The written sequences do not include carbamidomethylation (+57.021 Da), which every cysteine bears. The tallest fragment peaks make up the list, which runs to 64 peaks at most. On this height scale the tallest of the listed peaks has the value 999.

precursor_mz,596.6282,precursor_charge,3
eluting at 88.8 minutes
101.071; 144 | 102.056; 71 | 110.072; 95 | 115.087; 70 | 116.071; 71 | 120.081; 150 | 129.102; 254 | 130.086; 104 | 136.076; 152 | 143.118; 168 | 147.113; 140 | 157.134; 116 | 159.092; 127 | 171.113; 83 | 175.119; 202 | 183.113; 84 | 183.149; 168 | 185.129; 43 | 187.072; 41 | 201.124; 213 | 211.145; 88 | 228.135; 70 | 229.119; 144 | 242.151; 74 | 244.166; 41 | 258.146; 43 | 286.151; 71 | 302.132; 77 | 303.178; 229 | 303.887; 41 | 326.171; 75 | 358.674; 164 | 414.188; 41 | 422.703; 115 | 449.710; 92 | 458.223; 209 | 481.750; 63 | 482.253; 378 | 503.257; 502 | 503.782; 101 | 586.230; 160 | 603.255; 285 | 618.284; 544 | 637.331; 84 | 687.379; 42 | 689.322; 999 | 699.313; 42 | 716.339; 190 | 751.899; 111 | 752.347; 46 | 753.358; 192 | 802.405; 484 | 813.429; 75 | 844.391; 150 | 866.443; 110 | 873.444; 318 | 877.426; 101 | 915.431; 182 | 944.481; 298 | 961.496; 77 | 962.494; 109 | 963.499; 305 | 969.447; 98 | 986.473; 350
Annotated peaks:
  175.119 y1
  303.178 y2
  503.257 y4
  618.284 y5
  689.322 y6
  802.405 y7
  873.444 y8
  944.481 y9
  258.146 b2
  603.255 b5
  302.132 b5²⁺
  716.339 b6
  358.674 b6²⁺
  844.391 b7
  422.703 b7²⁺
  915.431 b8
  458.223 b8²⁺
  986.473 b9
  286.151 y2-NH3
  586.230 b5-NH3
  699.313 b6-NH3
  414.188 b7-NH3²⁺
  449.710 b8-NH3²⁺
  969.447 b9-NH3
  157.134 internal AI-CO
  185.129 internal AI
  187.072 internal AD
  228.135 internal NL
  242.151 internal LQ
  101.071 imm Q
  102.056 imm E
Suggested sequence: KQ[Deamidated]CANLQAAIADAEQR - 0.95
Modifications: deamidation on Q2
Monoisotopic mass: 1786.8632 Da
Error: -0.2 ppm
Intensity explained: 61%
Measured neutral mass: 1786.863 Da

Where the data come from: In terms of species, the sample is from Homo sapiens. Proteins were subjected to digestion with trypsin. Fragmentation was done with HCD.